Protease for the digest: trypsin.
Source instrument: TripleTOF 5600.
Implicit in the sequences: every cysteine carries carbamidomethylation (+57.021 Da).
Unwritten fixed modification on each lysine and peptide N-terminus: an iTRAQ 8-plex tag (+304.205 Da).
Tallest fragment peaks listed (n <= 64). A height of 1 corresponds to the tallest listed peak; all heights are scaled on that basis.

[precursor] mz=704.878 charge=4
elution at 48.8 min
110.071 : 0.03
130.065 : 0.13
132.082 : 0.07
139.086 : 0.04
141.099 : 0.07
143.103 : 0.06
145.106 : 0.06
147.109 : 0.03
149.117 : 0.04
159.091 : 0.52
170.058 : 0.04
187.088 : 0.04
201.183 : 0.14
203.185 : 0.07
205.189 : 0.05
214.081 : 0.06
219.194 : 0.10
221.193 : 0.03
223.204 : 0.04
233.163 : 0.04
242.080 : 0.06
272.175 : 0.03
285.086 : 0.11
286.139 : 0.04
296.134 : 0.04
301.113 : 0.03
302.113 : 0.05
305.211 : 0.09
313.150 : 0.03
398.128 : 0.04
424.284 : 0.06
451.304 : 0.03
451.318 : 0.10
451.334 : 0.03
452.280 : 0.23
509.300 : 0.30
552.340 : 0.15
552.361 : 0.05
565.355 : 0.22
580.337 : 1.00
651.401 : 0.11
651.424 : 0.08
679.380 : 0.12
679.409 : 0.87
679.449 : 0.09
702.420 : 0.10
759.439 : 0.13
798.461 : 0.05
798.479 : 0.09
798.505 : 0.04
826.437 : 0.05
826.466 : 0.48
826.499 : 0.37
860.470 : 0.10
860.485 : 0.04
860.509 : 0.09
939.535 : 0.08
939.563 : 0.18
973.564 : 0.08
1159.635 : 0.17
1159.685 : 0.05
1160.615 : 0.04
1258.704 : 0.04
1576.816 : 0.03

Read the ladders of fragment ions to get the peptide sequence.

The precursor ion at m/z 704.878 carries charge 4+, so its neutral mass is 2815.483 Da.

The y ions, taken from the C-terminus, build up from water plus a proton (19.018):
y1 451.318: +432.300 = K(+304.21)
y2 565.355: +114.037 = N
y3 702.420: +137.065 = H
y4 759.439: +57.019 = G
y5 860.485: +101.046 = T
y6 973.564: +113.079 = L/I
y 1159.635: +186.071 = a mass that would fit W, or A + D, or E + G
y 1258.704: +99.069 = V
y 1576.816: +318.112 = a gap of unknown composition
The gap from the last y ion to the whole peptide (MH+) is 1239.67, which corresponds to a gap of unknown composition

b ladder from the N-terminus, baseline proton = 1.007:
b1 452.280: +451.273 = F with the terminal +304.21
b2 509.300: +57.020 = G
b3 580.337: +71.037 = A
b4 679.409: +99.072 = V
b5 826.466: +147.057 = F
b6 939.563: +113.097 = L/I

Between the cleavages of b 939.563 and y 1576.816, by the precursor mass: 301.12 = a mass that would fit D + W

The steps fix FGAVFL<gap 301.12><gap 318.112>V<gap 186.071>LTGHNK, where a mass stands for residues that they leave open. Read L as L or I.

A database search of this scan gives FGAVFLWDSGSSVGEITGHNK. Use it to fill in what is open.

Gap 301.12 -> WD (301.106)
Gap 318.112 -> SGSS (318.118)
Gap 186.071 -> GE (186.064)
The whole peptide comes to 2815.475 Da, against 2815.483 measured.

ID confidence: 0.99
Identified fragments:
110.07 → immonium H
159.09 → immonium W
286.14 → int(VGE)
296.13 → int(TGH)
302.11 → int(WD)
305.21 → whole tag
424.28 → a_1+
451.32 → y_1+
452.28 → b_1+
509.30 → b_2+
552.34 → a_3+
565.36 → y_2+
580.34 → b_3+
679.41 → b_4+
702.42 → y_3+
759.44 → y_4+
798.48 → a_5+
826.47 → b_5+
860.49 → y_5+
939.56 → b_6+
973.56 → y_6+
1159.64 → y_8+
1258.70 → y_9+
1576.82 → y_13+